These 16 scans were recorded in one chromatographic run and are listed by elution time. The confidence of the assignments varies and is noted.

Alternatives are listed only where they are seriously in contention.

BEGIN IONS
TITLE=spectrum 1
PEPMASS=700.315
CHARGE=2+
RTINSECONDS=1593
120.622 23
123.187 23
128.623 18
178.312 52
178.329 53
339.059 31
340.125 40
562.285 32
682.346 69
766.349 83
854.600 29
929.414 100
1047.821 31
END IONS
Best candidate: ENNLYGM[+15.9949]GTSAAR
How sure: fairly high
Lower-ranked matches: nothing close
PTMs: oxidation on M7
Formula: C56H90N18O22S
Theoretical neutral mass: 1398.6198 Da
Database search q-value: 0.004
Explained peaks:
  340.13 b3-H2O
  562.29 y6
  766.35 y8
  929.41 y9

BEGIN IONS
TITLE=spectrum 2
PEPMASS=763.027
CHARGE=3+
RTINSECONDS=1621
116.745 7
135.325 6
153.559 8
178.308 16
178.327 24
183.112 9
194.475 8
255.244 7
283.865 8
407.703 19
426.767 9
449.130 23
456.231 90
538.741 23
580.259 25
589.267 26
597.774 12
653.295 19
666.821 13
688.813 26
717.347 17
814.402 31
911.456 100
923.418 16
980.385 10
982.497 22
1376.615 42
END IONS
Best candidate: DSQGAEHVVH[+15.9949]TQAPPPSASNNK
How sure: very low
Lower-ranked matches: nothing close
Explained peaks:
  407.70 y8²⁺
  456.23 y9²⁺
  538.74 b10²⁺
  580.26 b11-H2O²⁺
  589.27 b11²⁺
  653.30 b12²⁺
  688.81 b13²⁺
  717.35 y7
  814.40 y8
  911.46 y9
  923.42 b9
  982.50 y10
  1376.62 b13

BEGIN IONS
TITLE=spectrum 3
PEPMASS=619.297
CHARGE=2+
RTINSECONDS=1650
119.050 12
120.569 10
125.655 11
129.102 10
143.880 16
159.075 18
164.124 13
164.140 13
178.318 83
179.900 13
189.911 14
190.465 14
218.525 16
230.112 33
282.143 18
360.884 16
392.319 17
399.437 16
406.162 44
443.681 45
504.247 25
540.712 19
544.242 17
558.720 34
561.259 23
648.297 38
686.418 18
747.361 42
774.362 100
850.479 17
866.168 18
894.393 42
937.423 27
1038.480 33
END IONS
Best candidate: TGALM[+15.9949]VSQEER isolated at M+1
How sure: high
Lower-ranked matches: nothing close
PTMs: oxidation on M5
Formula: C49H85N15O20S
Theoretical neutral mass: 1235.5816 Da
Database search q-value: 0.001
Protein: N(6)-L-threonylcarbamoyladenine synthase (FGENESH: predicted gene_5.292, A0A0K3CI45)
Explained peaks:
  159.08 b2
  230.11 b3
  504.25 y8²⁺
  544.24 y4-NH3
  561.26 y4
  648.30 y5
  747.36 y6
  894.39 y7

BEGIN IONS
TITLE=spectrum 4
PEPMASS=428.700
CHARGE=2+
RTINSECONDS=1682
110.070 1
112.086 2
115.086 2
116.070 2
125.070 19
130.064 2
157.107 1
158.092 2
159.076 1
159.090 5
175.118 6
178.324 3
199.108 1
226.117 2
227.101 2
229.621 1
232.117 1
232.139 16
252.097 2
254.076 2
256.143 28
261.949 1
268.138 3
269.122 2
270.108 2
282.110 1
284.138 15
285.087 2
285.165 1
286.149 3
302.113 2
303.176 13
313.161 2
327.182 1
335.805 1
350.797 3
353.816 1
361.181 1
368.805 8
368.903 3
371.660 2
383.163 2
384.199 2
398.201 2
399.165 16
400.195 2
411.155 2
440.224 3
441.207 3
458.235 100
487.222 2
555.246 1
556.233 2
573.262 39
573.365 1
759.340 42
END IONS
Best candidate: PWDPEGR
How sure: high
Lower-ranked matches: nothing close
PTMs: none
Formula: C38H53N11O12
Theoretical neutral mass: 855.3875 Da
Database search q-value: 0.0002
Explained peaks:
  112.09 imm(R-NH3)
  157.11 y1-H2O
  158.09 y1-NH3
  159.09 imm(W)
  175.12 y1
  199.11 internal-PE-CO
  227.10 internal-PE
  229.62 y4²⁺
  232.14 y2
  256.14 a2
  284.14 b2
  302.11 internal-WD
  361.18 y3
  371.66 y6-NH3²⁺
  399.17 b3
  440.22 y4-H2O
  441.21 y4-NH3
  458.24 y4
  555.25 y5-H2O
  556.23 y5-NH3
  573.26 y5
  759.34 y6

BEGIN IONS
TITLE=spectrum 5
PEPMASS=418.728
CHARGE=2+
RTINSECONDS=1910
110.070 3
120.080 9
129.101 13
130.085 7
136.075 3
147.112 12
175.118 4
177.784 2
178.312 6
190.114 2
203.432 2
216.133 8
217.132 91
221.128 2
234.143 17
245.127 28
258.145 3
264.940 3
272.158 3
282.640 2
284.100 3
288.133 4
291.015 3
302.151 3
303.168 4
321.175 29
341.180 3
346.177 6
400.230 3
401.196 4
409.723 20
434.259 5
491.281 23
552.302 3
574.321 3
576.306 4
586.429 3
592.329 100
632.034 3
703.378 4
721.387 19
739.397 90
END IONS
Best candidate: PFTGLSSK
How sure: high
Lower-ranked matches: nothing close
PTMs: none
Formula: C38H61N9O12
Theoretical neutral mass: 835.4440 Da
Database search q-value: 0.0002
Explained peaks:
  120.08 imm(F)
  129.10 y1-H2O
  130.09 y1-NH3
  147.11 y1
  216.13 y2-H2O
  217.13 a2
  234.14 y2
  245.13 b2
  258.15 internal-GLS
  272.16 internal-TGL
  303.17 y3-H2O
  321.18 y3
  346.18 b3
  409.72 precursor-H2O²⁺
  434.26 y4
  491.28 y5
  574.32 y6-H2O
  592.33 y6
  721.39 y7-H2O
  739.40 y7

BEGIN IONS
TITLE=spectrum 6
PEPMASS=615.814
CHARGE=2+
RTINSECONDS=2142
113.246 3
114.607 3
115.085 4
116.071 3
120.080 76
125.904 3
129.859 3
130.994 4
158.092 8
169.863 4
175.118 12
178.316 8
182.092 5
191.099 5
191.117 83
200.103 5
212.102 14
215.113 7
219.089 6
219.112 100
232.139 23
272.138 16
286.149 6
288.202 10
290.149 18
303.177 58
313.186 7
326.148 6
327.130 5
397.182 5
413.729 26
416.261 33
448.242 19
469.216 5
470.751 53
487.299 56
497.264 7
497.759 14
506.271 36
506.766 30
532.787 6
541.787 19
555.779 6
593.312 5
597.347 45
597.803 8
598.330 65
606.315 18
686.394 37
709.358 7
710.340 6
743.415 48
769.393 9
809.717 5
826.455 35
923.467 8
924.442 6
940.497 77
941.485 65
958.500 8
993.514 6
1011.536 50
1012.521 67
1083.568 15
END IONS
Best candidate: FAAN[-17.0265]TGAQAIAGR
How sure: medium
Lower-ranked matches: nothing close
Explained peaks:
  120.08 imm(F)
  158.09 y1-NH3
  175.12 y1
  191.12 a2
  200.10 internal-AQ
  215.11 y2-NH3
  219.11 b2
  232.14 y2
  272.14 b3-H2O
  286.15 y3-NH3
  290.15 b3
  303.18 y3
  313.19 internal-QAI
  327.13 internal-AN[-17.0265]TG
  413.73 y9-H2O²⁺
  416.26 y4
  487.30 y5
  497.76 y11-H2O²⁺
  506.77 y11²⁺
  598.33 y6-NH3
  686.39 y7
  743.42 y8
  826.46 y9-H2O
  923.47 y10-H2O
  924.44 y10-NH3
  941.49 y10
  1012.52 y11
  1083.57 y12

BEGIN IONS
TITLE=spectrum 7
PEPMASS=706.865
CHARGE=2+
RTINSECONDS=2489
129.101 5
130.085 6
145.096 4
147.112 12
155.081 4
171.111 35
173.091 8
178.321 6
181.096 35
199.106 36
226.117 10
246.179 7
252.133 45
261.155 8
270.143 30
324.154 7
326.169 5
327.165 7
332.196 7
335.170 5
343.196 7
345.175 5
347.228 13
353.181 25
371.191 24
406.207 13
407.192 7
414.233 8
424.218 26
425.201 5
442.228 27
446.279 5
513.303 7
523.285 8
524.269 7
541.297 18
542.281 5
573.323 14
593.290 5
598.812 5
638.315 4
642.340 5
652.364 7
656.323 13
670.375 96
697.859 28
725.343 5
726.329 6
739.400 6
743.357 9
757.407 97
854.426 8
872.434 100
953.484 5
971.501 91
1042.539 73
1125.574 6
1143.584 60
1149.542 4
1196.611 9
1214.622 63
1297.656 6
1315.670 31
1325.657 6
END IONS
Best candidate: PTATAVDSPPETVK
How sure: high
Lower-ranked matches: nothing close
PTMs: none
Formula: C61H101N15O23
Theoretical neutral mass: 1411.7195 Da
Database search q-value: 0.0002
Explained peaks:
  129.10 y1-H2O
  130.09 y1-NH3
  145.10 internal-TA-CO
  147.11 y1
  155.08 internal-TA-H2O
  171.11 a2
  173.09 internal-TA
  181.10 b2-H2O
  199.11 b2
  246.18 y2
  252.13 b3-H2O
  270.14 b3
  324.15 internal-PPE
  343.20 a4
  345.18 internal-TATA
  347.23 y3
  353.18 b4-H2O
  371.19 b4
  414.23 a5
  424.22 b5-H2O
  425.20 internal-PPET
  442.23 b5
  513.30 a6
  523.29 b6-H2O
  524.27 internal-PPETV
  541.30 b6
  573.32 y5
  598.81 y12-H2O²⁺
  638.32 b7-H2O
  652.36 y6-H2O
  656.32 b7
  670.38 y6
  697.86 precursor-H2O²⁺
  725.34 b8-H2O
  739.40 y7-H2O
  743.36 b8
  757.41 y7
  854.43 y8-H2O
  872.43 y8
  953.48 y9-H2O
  971.50 y9
  1042.54 y10
  1125.57 y11-H2O
  1143.58 y11
  1149.54 b12-H2O
  1196.61 y12-H2O
  1214.62 y12
  1297.66 y13-H2O
  1315.67 y13

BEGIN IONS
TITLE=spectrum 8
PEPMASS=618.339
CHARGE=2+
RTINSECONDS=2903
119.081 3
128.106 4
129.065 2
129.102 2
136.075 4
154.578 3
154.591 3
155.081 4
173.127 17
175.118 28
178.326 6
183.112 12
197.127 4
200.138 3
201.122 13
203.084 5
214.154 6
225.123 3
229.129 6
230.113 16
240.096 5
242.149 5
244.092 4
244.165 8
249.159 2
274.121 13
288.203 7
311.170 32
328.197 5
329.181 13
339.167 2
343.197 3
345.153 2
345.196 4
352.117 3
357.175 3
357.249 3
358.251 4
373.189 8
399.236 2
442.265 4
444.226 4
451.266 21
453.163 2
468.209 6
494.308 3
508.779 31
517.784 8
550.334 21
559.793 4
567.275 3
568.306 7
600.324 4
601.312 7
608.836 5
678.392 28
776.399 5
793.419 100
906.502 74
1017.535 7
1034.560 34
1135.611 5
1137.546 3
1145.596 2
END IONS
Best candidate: VTQLDQVYIR isolated at M+1
How sure: fairly high
Lower-ranked matches: nothing close
PTMs: none
Formula: C55H91N15O17
Theoretical neutral mass: 1233.6717 Da
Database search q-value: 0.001
Explained peaks:
  136.08 imm(Y)
  173.13 a2
  175.12 y1
  183.11 b2-H2O
  201.12 b2
  214.15 internal-QL-CO
  230.11 internal-TQ
  242.15 internal-QL
  244.09 internal-DQ
  288.20 y2
  311.17 b3-H2O
  329.18 b3
  343.20 internal-TQL
  357.18 internal-QLD
  442.27 b4
  451.27 y3
  508.78 y8-H2O²⁺
  517.78 y8²⁺
  550.33 y4
  559.79 y9-NH3²⁺
  568.31 y9²⁺
  608.84 precursor-H2O²⁺
  678.39 y5
  776.40 y6-NH3
  793.42 y6
  906.50 y7
  1017.54 y8-NH3
  1034.56 y8
  1135.61 y9

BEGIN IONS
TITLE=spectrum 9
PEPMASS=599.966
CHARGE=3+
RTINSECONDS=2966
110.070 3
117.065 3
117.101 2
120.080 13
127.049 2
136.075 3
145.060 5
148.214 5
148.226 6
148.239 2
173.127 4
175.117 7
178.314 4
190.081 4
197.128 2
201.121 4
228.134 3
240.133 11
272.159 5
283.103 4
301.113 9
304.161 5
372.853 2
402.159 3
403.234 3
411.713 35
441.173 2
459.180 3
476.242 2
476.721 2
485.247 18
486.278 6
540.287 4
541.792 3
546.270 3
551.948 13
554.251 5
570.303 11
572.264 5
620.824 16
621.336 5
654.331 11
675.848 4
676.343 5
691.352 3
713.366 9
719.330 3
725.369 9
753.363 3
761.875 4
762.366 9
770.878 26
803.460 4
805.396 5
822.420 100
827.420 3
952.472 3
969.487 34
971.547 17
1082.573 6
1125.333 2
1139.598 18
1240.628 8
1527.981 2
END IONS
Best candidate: GSLN[+0.9840]GQTGLFPANHVER
How sure: fairly high
Lower-ranked matches: nothing close
PTMs: deamidation on N4
Formula: C77H120N24O26
Theoretical neutral mass: 1796.8806 Da
Explained peaks:
  110.07 imm(H)
  117.07 a2
  120.08 imm(F)
  127.05 b2-H2O
  145.06 b2
  173.13 internal-SL-CO
  175.12 y1
  201.12 internal-SL
  240.13 b3-H2O
  272.16 internal-TGL
  301.11 internal-N[+0.9840]GQ
  304.16 y2
  402.16 internal-N[+0.9840]GQT
  403.23 y3
  411.71 y7²⁺
  476.24 y8-H2O²⁺
  485.25 y8²⁺
  540.29 y4
  541.79 y9²⁺
  551.95 y15³⁺
  570.30 y10²⁺
  620.82 y11²⁺
  654.33 y5
  675.85 y12-H2O²⁺
  676.34 y12-NH3²⁺
  713.37 y13²⁺
  725.37 y6
  761.88 y14-H2O²⁺
  762.37 y14-NH3²⁺
  770.88 y14²⁺
  805.40 y7-NH3
  822.42 y7
  827.42 y15²⁺
  952.47 y8-NH3
  969.49 y8
  1082.57 y9
  1139.60 y10
  1240.63 y11

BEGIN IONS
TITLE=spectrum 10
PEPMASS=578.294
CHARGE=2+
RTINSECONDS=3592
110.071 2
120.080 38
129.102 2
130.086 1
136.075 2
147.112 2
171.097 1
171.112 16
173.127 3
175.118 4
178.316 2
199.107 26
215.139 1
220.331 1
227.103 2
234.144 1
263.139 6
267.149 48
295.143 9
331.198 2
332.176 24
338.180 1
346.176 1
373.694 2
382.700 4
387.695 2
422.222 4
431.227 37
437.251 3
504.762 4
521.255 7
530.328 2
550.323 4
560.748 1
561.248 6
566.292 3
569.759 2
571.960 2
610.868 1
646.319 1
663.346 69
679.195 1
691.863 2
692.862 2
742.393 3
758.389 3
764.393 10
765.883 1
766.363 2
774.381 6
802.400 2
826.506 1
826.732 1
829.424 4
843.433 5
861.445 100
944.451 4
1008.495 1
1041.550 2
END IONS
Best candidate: FFPTPEVYR
How sure: high
Lower-ranked matches: nothing close
PTMs: none
Formula: C57H78N12O14
Theoretical neutral mass: 1154.5760 Da
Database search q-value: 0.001
Explained peaks:
  120.08 imm(F)
  136.08 imm(Y)
  171.11 internal-PT-CO
  175.12 y1
  199.11 internal-PT
  227.10 internal-PE
  263.14 internal-VY
  267.15 a2
  295.14 b2
  332.18 y5²⁺
  338.18 y2
  346.18 internal-FPT
  373.69 y6-H2O²⁺
  382.70 y6²⁺
  422.22 y7-H2O²⁺
  431.23 y7²⁺
  437.25 y3
  504.76 y8²⁺
  566.29 y4
  646.32 y5-NH3
  663.35 y5
  764.39 y6
  843.43 y7-H2O
  861.45 y7

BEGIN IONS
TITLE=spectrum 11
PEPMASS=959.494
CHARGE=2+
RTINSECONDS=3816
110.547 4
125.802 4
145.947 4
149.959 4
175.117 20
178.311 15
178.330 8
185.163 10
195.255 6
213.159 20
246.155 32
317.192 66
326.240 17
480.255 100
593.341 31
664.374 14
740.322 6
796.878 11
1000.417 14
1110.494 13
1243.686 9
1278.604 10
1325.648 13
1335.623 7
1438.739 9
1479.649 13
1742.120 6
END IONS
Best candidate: LVIIGSGPAGHTC[+47.9847]AIYAAR
How sure: fairly high
Lower-ranked matches: nothing close
PTMs: trioxidation on C13
Formula: C83H136N24O26S
Theoretical neutral mass: 1916.9778 Da
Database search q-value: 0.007
Explained peaks:
  175.12 y1
  185.16 a2
  213.16 b2
  246.16 y2
  317.19 y3
  326.24 b3
  480.26 y4
  593.34 y5
  664.37 y6
  740.32 y15²⁺
  796.88 y16²⁺
  1110.49 y10
  1278.60 y12
  1325.65 b14
  1335.62 y13
  1438.74 b15
  1479.65 y15

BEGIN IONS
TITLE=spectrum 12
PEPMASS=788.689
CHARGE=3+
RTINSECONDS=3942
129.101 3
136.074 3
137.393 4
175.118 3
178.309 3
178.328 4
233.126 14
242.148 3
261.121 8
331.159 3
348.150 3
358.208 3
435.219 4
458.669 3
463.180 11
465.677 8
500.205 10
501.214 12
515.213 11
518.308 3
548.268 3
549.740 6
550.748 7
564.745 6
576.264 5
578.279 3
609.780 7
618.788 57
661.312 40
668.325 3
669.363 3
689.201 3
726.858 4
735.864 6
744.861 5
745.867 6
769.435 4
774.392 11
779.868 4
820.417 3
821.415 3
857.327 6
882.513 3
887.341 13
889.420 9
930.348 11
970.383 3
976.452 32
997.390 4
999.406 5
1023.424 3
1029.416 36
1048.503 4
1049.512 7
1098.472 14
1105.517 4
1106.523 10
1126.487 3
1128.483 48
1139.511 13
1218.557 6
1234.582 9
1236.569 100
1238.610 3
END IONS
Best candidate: IQPPSPEQVVPYSDLPESSNK and an iron(III) ion in place of three protons (+52.911 Da), position not fixed by the fragments
How sure: fairly high
Lower-ranked matches: nothing close
Explained peaks:
  129.10 y1-H2O
  136.07 imm(Y)
  233.13 internal-PY-CO
  242.15 b2
  261.12 internal-PY
  331.16 y6²⁺
  435.22 y4
  463.18 internal-PYSD
  576.26 internal-PYSDL
  609.78 y11-H2O²⁺
  618.79 y11²⁺
  661.31 y6
  668.33 y12²⁺
  774.39 y7
  889.42 y8
  930.35 b8
  976.45 y9
  1029.42 b9
  1128.48 b10
  1139.51 y10
  1218.56 y11-H2O
  1236.57 y11

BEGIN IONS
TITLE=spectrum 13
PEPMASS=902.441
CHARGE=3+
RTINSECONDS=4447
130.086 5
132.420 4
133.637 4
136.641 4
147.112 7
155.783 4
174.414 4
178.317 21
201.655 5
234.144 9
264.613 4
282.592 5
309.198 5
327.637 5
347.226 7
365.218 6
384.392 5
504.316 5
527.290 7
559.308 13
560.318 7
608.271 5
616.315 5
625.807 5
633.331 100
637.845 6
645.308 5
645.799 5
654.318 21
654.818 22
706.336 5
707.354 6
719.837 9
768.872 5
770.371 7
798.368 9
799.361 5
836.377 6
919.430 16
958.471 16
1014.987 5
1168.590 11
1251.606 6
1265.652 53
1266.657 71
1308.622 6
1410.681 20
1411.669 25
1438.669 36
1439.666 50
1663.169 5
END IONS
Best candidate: GGAGGRPGGMPGLGGAGMPPLGPGGMPDLSK isolated at M+2
How sure: fairly high
Lower-ranked matches: nothing close
PTMs: none
Formula: C114H187N35O35S3
Theoretical neutral mass: 2702.3091 Da
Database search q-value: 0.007
Explained peaks:
  130.09 y1-NH3
  147.11 y1
  234.14 y2
  347.23 y3
  365.22 internal-PPLG
  559.31 y5
  625.81 b16²⁺
  633.33 y13²⁺
  645.31 b17-H2O²⁺
  645.80 b17-NH3²⁺
  654.32 b17²⁺
  654.82 b17²⁺ 13C
  719.84 b18²⁺
  770.37 a10
  798.37 b10
  958.47 y10
  1168.59 y12
  1265.65 y13
  1266.66 y13 13C
  1438.67 b18
  1439.67 b18 13C

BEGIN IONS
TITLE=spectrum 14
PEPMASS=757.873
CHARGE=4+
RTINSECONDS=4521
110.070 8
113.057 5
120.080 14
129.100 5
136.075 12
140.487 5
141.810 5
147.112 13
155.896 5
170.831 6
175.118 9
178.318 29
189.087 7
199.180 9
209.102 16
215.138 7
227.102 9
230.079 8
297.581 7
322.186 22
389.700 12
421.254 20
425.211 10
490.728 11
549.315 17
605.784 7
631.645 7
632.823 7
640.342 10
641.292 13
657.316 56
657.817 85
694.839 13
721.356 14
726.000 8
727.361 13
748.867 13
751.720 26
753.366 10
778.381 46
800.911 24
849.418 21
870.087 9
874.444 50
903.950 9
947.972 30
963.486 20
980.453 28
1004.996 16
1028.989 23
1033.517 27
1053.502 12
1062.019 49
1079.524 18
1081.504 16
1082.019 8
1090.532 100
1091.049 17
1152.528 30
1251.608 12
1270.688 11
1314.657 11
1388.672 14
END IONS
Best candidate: AHIVQN[+0.9840]GGAGGGNFFLVHVATPLEHC[+125.0477]EK
How sure: fairly high
Lower-ranked matches: nothing close
PTMs: deamidation on N6 and N-ethylmaleimide on C26
Formula: C135H202N38O40S
Theoretical neutral mass: 3027.4661 Da
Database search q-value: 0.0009
Explained peaks:
  110.07 imm(H)
  120.08 imm(F)
  129.10 y1-H2O
  147.11 y1
  209.10 b2
  322.19 b3
  389.70 b8²⁺
  421.25 b4
  425.21 b9²⁺
  490.73 y7²⁺
  549.32 b5
  641.29 b14²⁺
  694.84 y11²⁺
  721.36 b7
  727.36 y19³⁺
  753.37 precursor-H2O⁴⁺
  778.38 b8
  800.91 y13²⁺
  849.42 b9
  870.09 y24³⁺
  874.44 y14²⁺
  947.97 y15²⁺
  980.45 y7
  1005.00 y16²⁺
  1033.52 y17²⁺
  1053.50 y18-NH3²⁺
  1062.02 y18²⁺
  1081.50 y8
  1082.02 y19-NH3²⁺
  1090.53 y19²⁺
  1152.53 y9
  1251.61 y10
  1388.67 y11

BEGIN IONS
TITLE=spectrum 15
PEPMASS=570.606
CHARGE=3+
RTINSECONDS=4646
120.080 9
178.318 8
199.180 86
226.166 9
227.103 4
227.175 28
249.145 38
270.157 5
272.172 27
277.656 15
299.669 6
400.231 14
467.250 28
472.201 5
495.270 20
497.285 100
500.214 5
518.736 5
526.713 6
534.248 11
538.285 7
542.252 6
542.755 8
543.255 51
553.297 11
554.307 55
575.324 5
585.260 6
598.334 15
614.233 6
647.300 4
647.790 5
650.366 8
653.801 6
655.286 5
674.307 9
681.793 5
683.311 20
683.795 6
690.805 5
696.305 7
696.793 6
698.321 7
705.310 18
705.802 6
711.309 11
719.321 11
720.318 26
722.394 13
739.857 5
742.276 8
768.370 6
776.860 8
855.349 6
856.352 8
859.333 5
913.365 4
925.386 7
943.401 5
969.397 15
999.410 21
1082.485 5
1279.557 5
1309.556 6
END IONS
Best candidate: LLGEFELSGITPQPR with an iron(III) ion in place of three protons (+52.911 Da); the site is not settled
How sure: fairly high
Lower-ranked matches: nothing close
Explained peaks:
  120.08 imm(F)
  199.18 a2
  227.18 b2
  249.15 y4²⁺
  272.17 y2
  299.67 y5²⁺
  400.23 y3
  497.29 y4
  598.33 y5
  705.31 y12-NH3²⁺
  742.28 b6
  855.35 b7
  999.41 b9

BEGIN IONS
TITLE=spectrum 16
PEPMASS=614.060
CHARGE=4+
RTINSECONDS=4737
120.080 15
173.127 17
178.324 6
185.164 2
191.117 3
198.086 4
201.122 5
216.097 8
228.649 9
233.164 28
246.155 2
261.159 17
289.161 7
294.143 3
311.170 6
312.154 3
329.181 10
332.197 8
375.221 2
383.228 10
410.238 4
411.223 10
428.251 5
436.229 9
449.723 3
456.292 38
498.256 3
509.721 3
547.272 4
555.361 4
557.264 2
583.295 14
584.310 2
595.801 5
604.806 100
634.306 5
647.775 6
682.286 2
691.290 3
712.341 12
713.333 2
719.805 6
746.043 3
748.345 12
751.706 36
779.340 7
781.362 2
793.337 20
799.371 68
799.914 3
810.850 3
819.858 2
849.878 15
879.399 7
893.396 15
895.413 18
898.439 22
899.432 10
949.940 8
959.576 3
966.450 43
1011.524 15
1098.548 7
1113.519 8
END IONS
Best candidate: SLPPFDHETGHFESGFLVPLAR
How sure: fairly high
Lower-ranked matches: nothing close
PTMs: none
Formula: C114H165N29O32
Theoretical neutral mass: 2452.2175 Da
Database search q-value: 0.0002
Explained peaks:
  120.08 imm(F)
  173.13 a2
  201.12 b2
  228.65 y4²⁺
  246.16 y2
  456.29 y4
  555.36 y5
  751.71 y20³⁺
  810.85 b15-H2O²⁺
  819.86 b15²⁺
  893.40 b16²⁺
  949.94 b17²⁺
  959.58 y9

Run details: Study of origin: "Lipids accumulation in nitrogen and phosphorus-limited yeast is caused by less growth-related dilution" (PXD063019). Organisms in this study: Yarrowia lipolytica and Rhodotorula toruloides. Sample details: strain: IFO0880; material: cells; method: label-free data-dependent acquisition, Orbitrap Fusion Lumos. Enzyme: trypsin. For these spectra the fragmentation method was HCD.